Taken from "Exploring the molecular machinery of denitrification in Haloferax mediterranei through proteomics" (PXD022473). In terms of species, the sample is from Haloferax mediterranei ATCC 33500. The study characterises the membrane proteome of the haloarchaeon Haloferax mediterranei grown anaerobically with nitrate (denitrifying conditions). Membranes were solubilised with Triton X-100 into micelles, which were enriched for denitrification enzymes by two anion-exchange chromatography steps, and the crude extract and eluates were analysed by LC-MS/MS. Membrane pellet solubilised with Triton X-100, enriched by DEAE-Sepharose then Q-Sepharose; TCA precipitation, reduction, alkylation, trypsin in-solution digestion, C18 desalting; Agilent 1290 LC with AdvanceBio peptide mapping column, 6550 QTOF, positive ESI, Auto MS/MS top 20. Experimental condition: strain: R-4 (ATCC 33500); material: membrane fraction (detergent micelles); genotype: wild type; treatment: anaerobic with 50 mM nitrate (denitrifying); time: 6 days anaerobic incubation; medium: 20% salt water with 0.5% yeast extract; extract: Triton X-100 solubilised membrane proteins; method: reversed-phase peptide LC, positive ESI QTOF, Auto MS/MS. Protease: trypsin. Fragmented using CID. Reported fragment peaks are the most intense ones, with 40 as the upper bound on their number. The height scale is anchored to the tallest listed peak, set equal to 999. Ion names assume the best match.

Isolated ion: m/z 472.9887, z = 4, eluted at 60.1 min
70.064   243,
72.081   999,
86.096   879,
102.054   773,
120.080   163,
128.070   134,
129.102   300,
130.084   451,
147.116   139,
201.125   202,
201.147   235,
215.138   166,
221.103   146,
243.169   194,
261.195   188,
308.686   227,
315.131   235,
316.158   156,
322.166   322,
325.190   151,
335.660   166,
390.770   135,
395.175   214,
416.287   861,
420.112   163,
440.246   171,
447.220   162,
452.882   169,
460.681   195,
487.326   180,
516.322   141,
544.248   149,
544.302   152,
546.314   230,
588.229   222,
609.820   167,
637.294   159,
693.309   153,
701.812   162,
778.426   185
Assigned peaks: y4 at 416.287 | y5 at 487.326 | y6^2+ at 308.686 | y11^2+ at 609.820 | b11^2+ at 637.294 | b12^2+ at 701.812 | y1-H2O at 129.102 | y1-NH3 at 130.084 | y2-NH3 at 243.169 | b12-NH3^2+ at 693.309 | P immonium at 70.064 | V immonium at 72.081 | L/I immonium at 86.096 | E immonium at 102.054 | F immonium at 120.080
Best match: SEHAFVDKFPDEAGVIK (90%)
Mods: none | Elemental formula: C86H129N21O27 | Precursor error: -5.8 ppm | Matched intensity: 57% | Bonds covered: 4 of 16 | Source protein: B(O/a)3-type cytochrome-c oxidase subunit 1 (cbaA, I3R353) | Position in protein: 6-22 | Precursor neutral mass: 1887.926 Da | Order not shown by the fragments: S1-V6, D7-D11, G14-K17